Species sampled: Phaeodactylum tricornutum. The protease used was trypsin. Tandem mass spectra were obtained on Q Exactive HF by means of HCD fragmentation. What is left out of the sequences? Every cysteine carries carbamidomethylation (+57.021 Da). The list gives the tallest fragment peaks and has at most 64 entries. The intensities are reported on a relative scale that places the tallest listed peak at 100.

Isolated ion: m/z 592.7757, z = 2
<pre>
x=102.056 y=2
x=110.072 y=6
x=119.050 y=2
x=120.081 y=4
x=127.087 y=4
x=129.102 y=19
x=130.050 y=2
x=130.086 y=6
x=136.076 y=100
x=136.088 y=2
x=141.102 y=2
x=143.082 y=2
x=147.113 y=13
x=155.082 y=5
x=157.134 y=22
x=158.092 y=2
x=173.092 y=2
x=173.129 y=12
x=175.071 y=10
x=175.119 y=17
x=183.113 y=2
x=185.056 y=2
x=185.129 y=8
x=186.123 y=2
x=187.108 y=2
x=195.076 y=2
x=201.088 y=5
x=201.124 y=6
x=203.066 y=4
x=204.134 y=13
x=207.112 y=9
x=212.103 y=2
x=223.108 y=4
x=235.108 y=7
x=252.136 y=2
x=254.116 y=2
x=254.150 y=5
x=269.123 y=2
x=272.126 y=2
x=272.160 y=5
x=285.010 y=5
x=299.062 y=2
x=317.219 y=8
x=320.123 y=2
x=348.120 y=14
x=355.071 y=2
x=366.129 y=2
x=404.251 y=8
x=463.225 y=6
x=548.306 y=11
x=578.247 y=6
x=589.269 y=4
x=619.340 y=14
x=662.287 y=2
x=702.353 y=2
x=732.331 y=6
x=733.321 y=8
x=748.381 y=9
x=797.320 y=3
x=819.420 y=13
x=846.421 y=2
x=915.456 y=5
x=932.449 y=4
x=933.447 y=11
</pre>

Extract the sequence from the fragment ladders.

From precursor m/z 592.7757 and charge 2+, the neutral mass comes to 1183.537 Da.

y-ion ladder, read starting at the C-terminus, from H2O plus a proton (19.018):
y1 147.113: +128.095 = K
y2 204.134: +57.021 = G
y3 317.219: +113.085 = L/I
y4 404.251: +87.032 = S
y6 548.306: +144.055 = tentatively G + S, order unknown
y7 619.340: +71.034 = A
y8 748.381: +129.041 = E
y9 819.420: +71.039 = A
Interval from the last y ion to the full peptide (MH+): 365.12 = residues left unassigned

b series, read from the N-terminus, starting from a proton (1.007):
b2 203.066: +202.059 = tentatively A + M, or D + S, order unknown
b3 366.129: +163.063 = Y

Combined: <gap 202.059>YAEA<gap 144.055>SLGK. These steps give only the mass of each gap. L = Leu or Ile.

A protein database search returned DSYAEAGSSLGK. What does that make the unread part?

DS accounts for the 202.059 gap (calc. 202.059).
GS accounts for the 144.055 gap (calc. 144.053).
Calculated mass 1183.536 Da; observed 1183.537 Da.

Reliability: 99%
Ions assigned:
102.056,imm(E)
129.102,y1-H2O
130.086,y1-NH3
136.076,imm(Y)
147.113,y1
173.092,int. AE-CO
173.129,int. SL-CO
175.071,a2
183.113,int. SL-H2O
185.056,b2-H2O
186.123,y2-H2O
187.108,y2-NH3
201.088,int. AE
201.124,int. SL
203.066,b2
204.134,y2
207.112,int. YA-CO
235.108,int. YA
254.116,int. AEA-H2O
272.126,int. AEA
317.219,y3
348.120,b3-H2O
366.129,b3
404.251,y4
548.306,y6
619.340,y7
748.381,y8
819.420,y9